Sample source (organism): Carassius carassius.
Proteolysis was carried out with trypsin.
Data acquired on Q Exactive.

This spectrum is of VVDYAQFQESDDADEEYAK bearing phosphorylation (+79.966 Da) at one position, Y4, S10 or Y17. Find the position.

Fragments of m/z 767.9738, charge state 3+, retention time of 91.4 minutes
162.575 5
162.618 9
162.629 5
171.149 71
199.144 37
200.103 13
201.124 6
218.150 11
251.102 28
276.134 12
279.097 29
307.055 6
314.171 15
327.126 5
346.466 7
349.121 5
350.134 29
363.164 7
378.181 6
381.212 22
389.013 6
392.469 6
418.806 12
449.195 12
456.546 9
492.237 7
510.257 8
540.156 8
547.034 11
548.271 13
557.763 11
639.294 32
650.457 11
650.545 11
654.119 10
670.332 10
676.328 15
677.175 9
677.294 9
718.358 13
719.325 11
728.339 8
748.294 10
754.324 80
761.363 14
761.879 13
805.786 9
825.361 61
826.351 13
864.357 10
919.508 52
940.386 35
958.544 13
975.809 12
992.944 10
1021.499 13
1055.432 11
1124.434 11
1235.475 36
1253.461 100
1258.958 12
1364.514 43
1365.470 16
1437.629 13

The modification is located at S10, i.e. VVDYAQFQES(ph)DDADEEYAK. Judged by b5 at 548.271 and b6 at 676.328, the fit is to S10 and not to Y4. Evidence: y6 at 754.324, y7 at 825.361 and y8 at 940.386. Fits S10. Does not fit Y17.

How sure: 99%
Peaks accounted for: a2 171.149; b2 199.144; int AQ 200.103; y2-NH3 201.124; y2 218.150; int DY-CO 251.102; int QF 276.134; int DY 279.097; b3 314.171; int DYA 350.134; int YAQ 363.164; y3 381.212; y4 510.257; b5 548.271; y5 639.294; b6 676.328; y6 754.324; y7 825.361; y15-H3PO4++ 864.357; y8 940.386; y10-H3PO4 1124.434